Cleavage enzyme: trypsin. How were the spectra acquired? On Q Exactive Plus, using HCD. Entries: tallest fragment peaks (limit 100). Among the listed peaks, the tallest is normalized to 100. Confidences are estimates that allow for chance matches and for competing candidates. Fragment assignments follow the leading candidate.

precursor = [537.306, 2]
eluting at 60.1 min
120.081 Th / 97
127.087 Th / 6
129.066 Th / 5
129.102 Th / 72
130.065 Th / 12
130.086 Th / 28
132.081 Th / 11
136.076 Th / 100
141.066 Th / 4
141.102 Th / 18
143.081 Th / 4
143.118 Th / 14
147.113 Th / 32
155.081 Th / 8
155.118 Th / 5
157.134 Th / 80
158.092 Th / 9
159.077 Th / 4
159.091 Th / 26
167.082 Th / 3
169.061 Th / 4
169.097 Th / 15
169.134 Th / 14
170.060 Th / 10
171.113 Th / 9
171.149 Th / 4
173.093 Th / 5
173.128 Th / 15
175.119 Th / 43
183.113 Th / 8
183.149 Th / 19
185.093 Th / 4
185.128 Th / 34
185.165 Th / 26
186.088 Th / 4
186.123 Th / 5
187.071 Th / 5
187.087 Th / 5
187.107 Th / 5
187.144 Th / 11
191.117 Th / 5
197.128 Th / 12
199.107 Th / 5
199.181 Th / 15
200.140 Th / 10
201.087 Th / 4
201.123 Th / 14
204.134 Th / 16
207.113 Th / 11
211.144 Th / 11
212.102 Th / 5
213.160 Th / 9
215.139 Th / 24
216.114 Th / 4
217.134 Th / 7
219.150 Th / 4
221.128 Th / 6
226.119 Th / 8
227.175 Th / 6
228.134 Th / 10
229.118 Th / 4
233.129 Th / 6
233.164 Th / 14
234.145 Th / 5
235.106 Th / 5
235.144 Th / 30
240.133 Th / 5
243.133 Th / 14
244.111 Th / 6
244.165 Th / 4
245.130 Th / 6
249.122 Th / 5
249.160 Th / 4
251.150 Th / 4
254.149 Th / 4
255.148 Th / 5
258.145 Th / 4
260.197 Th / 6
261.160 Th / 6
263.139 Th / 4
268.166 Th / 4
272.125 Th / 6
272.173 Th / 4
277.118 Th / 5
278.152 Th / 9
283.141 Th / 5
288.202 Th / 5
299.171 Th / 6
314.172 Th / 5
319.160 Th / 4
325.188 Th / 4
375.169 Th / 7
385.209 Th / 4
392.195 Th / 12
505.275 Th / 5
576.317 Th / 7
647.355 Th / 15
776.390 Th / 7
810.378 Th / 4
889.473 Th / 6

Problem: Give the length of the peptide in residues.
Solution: The peptide is 10 residues long.

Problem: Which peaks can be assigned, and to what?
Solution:
y1 +K: 147.113
y2 +M: 278.152
y3 +N: 392.195
y4 +L: 505.275
y5 +A: 576.317
y6 +A: 647.355
y7 +E: 776.390
y8 +I: 889.473
b2 +AI: 185.128
y1-18: 129.102
y1-17: 130.086
y3-17: 375.169
a2: 157.134

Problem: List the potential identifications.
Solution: AIIEAALNMK
Confidence: confident, 99%